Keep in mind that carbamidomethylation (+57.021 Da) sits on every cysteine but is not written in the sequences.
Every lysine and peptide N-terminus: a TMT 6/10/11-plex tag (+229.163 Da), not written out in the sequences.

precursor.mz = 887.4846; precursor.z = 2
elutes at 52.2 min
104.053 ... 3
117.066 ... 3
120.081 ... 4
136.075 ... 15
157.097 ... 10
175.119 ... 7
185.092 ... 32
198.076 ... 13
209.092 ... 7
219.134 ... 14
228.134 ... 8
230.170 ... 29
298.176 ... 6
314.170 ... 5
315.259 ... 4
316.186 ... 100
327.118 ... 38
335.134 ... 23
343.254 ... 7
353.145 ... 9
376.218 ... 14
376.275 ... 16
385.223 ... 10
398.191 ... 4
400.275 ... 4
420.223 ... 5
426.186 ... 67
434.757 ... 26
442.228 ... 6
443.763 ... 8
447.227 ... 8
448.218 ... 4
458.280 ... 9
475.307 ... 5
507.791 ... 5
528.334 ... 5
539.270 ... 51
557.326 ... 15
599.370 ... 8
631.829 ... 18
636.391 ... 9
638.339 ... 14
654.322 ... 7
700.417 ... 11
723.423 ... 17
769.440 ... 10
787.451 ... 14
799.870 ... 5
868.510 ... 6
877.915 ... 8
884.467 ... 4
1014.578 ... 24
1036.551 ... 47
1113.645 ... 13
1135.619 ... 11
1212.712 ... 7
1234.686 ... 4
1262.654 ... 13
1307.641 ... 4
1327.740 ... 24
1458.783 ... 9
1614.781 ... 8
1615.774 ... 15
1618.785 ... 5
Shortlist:
#1 GLQATSVQVVDMPSL: secure, 98%
Modifications: only the fixed ones; Chemical formula: C74[13C]4H133N18[15N]O25S; Cleavages seen: 11 of 14; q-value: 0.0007; Source protein: HPF/RaiA family ribosome-associated protein (DQK91_18340, A0A6P1ZBH0); Protein positions: 175-189; Organism: Oceanidesulfovibrio marinus; Observed mass: 1772.955 Da
Ions assigned:
104.053 immonium M
219.134 y2
230.170 cleaved tag
298.176 y3-H2O
314.170 int VVD
316.186 y3
400.275 b2
442.228 int QVVD
447.227 y4
528.334 b3
599.370 b4
700.417 b5
769.440 b6-H2O
787.451 b6
868.510 b7-H2O
1014.578 b8
1113.645 b9
1212.712 b10
1327.740 b11
1458.783 b12

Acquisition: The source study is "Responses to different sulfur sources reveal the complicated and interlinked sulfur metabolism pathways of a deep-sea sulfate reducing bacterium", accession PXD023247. The biological source of the sample is Oceanidesulfovibrio marinus. Sample details: run type: fraction series; strain: CS1; material: cells. Cleavage enzyme: trypsin. Which instrument and fragmentation? Q Exactive Plus and HCD.